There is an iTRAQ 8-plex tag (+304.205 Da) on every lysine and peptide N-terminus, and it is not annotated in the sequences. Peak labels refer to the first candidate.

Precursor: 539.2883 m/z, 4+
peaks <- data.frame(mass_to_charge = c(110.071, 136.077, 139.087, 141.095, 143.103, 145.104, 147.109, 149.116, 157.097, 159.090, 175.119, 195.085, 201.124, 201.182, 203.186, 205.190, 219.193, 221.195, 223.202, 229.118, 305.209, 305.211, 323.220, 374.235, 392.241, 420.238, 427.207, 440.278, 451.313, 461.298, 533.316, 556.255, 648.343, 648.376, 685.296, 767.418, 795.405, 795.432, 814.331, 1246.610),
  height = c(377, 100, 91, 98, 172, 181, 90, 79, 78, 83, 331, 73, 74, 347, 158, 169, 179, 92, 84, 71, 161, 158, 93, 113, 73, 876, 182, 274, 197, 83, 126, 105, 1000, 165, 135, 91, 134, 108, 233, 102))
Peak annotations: 648.34 = b3, 420.24 = b1, 110.07 = immonium H, 175.12 = y1, 814.33 = y6, 427.21 = y3, 305.21 = tag ion, 685.30 = y5, 533.32 = b2, 795.43 = b4, 556.26 = y4, 1246.61 = y7, 201.12 = internal ID-CO, 392.24 = a1, 229.12 = internal ID
Peptide candidates:
* DIDFLKEEEHDR (99%)
Formula: C80[13C]14H148N24[15N]2O31 | Calculated mass: 2153.1214 Da | Error: +1.2 ppm | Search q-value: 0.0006 | Protein: Inosine-5'-monophosphate dehydrogenase (IMPDH2, A0ABI8ASS7) | Location: 162-173 | Order taken from the database: H10-D11

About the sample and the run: Derived from Felis catus. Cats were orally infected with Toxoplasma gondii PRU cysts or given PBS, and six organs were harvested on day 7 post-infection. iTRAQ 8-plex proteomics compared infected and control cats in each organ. Experimental condition: time: 7 days post-infection. Digest: trypsin. Instrument of acquisition: TripleTOF 5600.